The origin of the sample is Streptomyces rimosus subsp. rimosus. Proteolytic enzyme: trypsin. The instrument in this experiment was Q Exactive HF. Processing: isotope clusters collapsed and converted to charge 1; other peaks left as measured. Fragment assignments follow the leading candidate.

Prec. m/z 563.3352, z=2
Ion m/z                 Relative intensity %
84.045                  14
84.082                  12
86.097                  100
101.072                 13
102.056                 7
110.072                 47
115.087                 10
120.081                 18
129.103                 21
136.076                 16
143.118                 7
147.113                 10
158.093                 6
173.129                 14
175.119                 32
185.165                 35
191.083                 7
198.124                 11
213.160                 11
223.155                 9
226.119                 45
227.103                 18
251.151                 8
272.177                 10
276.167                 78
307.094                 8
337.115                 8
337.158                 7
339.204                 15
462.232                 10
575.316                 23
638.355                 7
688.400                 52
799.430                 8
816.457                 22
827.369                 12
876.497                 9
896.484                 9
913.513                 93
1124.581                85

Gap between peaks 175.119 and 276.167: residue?
A difference of 101.048 is observed; it matches threonine (T), residue mass 101.048.

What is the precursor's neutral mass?
Mass (neutral) 1124.656 Da, computed as (m/z − 1.00728) × 2.

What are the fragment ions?
y(1) +R (175.119) | y(2) +T (276.167) | y(4) +AD (462.232) | y(5) +L (575.316) | y(6) +L (688.400) | y(7) +Q (816.457) | y(8) +P (913.513) | b(2) +VL (213.160) | y(1)-NH3 (158.093) | y(7)-NH3 (799.430) | y(8)-NH3 (896.484) | a(2) (185.165) | int(PQ-CO) (198.124) | int(PQ) (226.119) | int(LPQ) (339.204) | int(PQLLAD) (638.355) | Imm-Q-NH3 (84.045) | Imm-L/I (86.097) | Imm-Q (101.072)

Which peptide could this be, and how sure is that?
VLPQLLADTR (0.99)

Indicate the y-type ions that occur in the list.
y1, y2, y4, y5, y6, y7 and y8.

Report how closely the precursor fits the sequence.
The calculated m/z is 563.3350, so the error is +0.4 ppm.

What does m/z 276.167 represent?
At m/z 276.167: y(2), corresponding to the last 2 residues (TR), charge 1+.